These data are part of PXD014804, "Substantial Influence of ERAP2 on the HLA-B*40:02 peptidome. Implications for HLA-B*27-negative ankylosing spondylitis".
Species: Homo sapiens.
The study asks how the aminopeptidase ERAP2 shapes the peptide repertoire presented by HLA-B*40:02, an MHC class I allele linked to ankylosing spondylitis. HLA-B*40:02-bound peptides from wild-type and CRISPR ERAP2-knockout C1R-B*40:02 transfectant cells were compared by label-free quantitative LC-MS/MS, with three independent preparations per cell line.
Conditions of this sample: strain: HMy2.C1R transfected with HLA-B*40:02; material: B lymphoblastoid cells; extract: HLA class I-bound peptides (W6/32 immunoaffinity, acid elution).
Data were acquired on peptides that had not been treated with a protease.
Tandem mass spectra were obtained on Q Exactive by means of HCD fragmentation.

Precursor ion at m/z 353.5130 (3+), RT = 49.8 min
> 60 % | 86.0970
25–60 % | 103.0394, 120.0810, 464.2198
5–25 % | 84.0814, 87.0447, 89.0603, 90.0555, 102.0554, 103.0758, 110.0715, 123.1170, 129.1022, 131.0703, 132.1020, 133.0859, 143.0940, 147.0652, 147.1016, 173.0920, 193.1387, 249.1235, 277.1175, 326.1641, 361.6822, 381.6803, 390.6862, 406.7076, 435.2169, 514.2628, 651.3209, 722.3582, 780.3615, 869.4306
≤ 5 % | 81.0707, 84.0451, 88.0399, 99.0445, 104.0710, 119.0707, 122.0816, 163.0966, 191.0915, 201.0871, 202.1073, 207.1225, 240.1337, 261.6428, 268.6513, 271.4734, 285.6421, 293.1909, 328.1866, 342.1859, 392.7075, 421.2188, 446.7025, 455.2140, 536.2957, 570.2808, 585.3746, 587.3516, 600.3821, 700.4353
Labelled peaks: 84.0451 immonium E-H2O, 86.0970 immonium L/I, 88.0399 immonium D, 102.0554 immonium E, 110.0715 immonium H, 120.0810 immonium F, 132.1020 y1, 249.1235 a2, 277.1175 b2, 285.6421 b4++, 342.1859 b5++, 406.7076 b6++, 455.2140 b7-H2O++, 464.2198 b7++, 514.2628 int(RIED), 536.2957 int(EHRI), 570.2808 b4
Possible sequences:
#1 FEHRIEDL, probability 0.95
Elemental formula: C47H71N13O15
Theoretical neutral mass: 1057.5193 Da
Cleavages seen: 5 of 7
Precursor neutral mass: 1057.517 Da
Residues the ladder does not order: F1-E2, H3-R4